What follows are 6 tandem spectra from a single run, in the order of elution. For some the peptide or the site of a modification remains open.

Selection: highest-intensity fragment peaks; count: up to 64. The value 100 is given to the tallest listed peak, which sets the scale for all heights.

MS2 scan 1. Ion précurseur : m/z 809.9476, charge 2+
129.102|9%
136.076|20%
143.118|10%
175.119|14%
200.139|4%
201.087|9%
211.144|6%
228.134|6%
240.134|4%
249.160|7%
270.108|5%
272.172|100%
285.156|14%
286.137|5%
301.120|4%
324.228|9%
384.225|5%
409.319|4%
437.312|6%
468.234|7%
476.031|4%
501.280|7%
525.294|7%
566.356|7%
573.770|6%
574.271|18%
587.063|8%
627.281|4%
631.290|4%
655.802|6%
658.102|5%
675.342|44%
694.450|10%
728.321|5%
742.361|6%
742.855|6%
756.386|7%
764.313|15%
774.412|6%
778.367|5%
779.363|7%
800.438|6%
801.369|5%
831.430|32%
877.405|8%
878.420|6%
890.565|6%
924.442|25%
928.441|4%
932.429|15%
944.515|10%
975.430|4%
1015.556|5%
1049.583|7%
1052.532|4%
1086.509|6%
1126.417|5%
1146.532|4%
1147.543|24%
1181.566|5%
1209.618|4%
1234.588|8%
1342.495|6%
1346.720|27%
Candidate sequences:
1. LPLIEKPVPEDDPR picked at isotope +1, 99%
Share of listed intensity explained: 35%
Peak assignments: y2 at 272.172, b12 at 1346.720, y8 at 924.442, y1 at 175.119, b6 at 694.450, b3 at 324.228, b5 at 566.356, prec-H2O++ at 800.438, b4 at 437.312, b2 at 211.144, b8 at 890.565, y6 at 728.321, y9 at 1052.532, a4 at 409.319

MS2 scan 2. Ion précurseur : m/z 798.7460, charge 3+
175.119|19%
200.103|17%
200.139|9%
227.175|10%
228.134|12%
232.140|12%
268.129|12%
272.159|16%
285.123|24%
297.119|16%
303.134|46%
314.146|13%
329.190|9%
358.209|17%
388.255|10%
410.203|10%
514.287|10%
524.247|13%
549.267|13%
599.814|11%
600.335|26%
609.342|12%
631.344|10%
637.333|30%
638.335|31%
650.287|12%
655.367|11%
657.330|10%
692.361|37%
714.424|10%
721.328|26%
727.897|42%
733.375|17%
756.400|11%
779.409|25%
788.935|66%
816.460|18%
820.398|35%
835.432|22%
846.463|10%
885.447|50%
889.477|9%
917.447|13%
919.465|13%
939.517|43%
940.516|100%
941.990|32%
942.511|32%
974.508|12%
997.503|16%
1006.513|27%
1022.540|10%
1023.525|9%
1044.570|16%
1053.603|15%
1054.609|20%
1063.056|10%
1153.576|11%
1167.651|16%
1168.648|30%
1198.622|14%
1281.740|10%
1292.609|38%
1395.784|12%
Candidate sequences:
1. SAKPPQPEPPPISFVVAQM(+15.99)AER picked at isotope +2, 90%
Share of listed intensity explained: 16%
Peak assignments: y7 at 820.398, y6 at 721.328, y14++ at 779.409, b8 at 835.432, y1 at 175.119, y8 at 919.465, y5 at 650.287, b5-H2O++ at 232.140, b6 at 609.342, y7-CH4SO at 756.400, y10 at 1153.576, y6-CH4SO at 657.330

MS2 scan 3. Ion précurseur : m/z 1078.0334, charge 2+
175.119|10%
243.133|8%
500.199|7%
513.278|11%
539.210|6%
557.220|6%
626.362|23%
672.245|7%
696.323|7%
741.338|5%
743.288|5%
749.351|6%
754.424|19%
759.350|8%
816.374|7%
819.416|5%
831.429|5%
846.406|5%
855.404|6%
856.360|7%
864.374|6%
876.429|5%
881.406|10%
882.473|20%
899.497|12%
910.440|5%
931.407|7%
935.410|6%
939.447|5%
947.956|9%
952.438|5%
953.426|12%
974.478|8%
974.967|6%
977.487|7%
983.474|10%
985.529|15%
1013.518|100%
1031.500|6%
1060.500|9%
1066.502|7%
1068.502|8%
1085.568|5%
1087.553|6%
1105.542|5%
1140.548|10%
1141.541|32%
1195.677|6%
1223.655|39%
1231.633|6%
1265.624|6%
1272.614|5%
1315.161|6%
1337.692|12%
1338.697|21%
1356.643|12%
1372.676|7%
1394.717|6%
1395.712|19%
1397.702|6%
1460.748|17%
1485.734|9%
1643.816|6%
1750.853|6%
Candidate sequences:
1. RGDALLQQMPIN(+0.98)GPDTADALG picked at isotope +1, 90%
Share of listed intensity explained: 55%
Peak assignments: b9 at 1013.518, b11 at 1223.655, y12 at 1141.541, b6 at 626.362, b12 at 1338.697, b8 at 882.473, b13 at 1395.712, b7 at 754.424, a9 at 985.529, b5 at 513.278, b19++ at 983.474, b18++ at 947.956, y8 at 759.350, b19-H2O++ at 974.478, internal PDTAD at 500.199, y10 at 931.407, y9 at 816.374, b20-NH3++ at 1031.500, b19-NH3++ at 974.967, b18-NH3++ at 939.447, y8-H2O at 741.338, b16-NH3++ at 846.406

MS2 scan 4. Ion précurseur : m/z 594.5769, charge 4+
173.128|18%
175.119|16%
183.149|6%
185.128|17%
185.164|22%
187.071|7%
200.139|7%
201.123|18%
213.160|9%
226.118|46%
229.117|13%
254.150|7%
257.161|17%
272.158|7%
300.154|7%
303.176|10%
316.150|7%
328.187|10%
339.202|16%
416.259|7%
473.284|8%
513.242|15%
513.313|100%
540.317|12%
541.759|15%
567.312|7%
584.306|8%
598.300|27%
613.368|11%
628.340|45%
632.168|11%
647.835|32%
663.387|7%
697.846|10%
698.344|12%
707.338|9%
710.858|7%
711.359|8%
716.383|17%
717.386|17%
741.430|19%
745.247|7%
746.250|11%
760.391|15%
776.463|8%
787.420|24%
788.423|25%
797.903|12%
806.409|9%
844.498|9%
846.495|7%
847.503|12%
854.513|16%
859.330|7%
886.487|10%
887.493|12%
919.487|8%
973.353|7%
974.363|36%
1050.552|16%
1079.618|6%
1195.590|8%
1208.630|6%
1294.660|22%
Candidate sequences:
1. VHKETSGLDDLVPQLIDPIAGR picked at isotope +2, 90%
Share of listed intensity explained: 42%
Peak assignments: y5 at 513.313, y6 at 628.340, b12++ at 647.835, b11++ at 598.300, b12 at 1294.660, y7 at 741.430, y5++ at 257.161, y1 at 175.119, y8 at 854.513, internal PQL at 339.202, b10++ at 541.759, b14++ at 760.391, y10++ at 540.317, y3 at 303.176, internal DLV at 328.187, b11 at 1195.590, internal PQLID at 567.312, y4 at 416.259, y10 at 1079.618

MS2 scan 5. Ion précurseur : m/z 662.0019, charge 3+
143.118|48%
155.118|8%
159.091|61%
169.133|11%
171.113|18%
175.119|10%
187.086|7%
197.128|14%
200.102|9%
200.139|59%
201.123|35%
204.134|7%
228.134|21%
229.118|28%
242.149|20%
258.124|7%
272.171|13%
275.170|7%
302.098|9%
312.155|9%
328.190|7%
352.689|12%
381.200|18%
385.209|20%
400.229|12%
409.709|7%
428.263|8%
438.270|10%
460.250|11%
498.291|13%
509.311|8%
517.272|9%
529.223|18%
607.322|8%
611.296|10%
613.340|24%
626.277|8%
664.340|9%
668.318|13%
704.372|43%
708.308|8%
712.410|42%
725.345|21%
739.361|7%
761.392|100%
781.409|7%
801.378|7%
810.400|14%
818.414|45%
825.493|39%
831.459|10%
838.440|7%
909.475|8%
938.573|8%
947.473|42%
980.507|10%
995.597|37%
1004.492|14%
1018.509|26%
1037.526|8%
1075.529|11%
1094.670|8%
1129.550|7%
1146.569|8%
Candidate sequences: none found

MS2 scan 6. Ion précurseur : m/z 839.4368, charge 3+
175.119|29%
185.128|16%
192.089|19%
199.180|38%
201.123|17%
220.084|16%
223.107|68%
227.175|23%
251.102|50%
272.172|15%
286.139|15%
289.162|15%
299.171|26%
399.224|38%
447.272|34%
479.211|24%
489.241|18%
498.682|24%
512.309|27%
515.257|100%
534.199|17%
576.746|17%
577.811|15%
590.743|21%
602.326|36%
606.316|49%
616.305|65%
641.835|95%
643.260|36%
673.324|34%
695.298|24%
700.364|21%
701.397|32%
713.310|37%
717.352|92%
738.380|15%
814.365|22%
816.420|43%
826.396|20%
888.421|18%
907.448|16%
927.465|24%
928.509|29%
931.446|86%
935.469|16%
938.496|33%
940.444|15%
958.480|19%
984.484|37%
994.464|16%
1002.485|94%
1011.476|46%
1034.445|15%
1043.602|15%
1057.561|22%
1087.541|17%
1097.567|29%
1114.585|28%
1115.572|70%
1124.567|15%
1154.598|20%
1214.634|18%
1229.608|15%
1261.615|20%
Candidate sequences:
1. IIDGISGGTAATATAVLADVTTPENR picked at isotope +2, 90%
Share of listed intensity explained: 44%
Peak assignments: y4 at 515.257, y9 at 1002.485, y6 at 717.352, y8 at 931.446, y10 at 1115.572, y5 at 616.305, y7 at 816.420, a2 at 199.180, b4 at 399.224, b11-H2O at 938.496, y10-H2O at 1097.567, y1 at 175.119, b5 at 512.309, b2 at 227.175, b12 at 1057.561, y20++ at 958.480, y11 at 1214.634, internal IS at 201.123, internal LA at 185.128, y2 at 289.162, internal IDG at 286.139

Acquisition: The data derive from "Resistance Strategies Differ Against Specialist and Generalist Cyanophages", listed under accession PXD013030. Sample conditions: organism: Synechococcus; treatment: uninfected. The peptides come from proteins digested with trypsin. MS/MS on Q Exactive, fragmentation by HCD.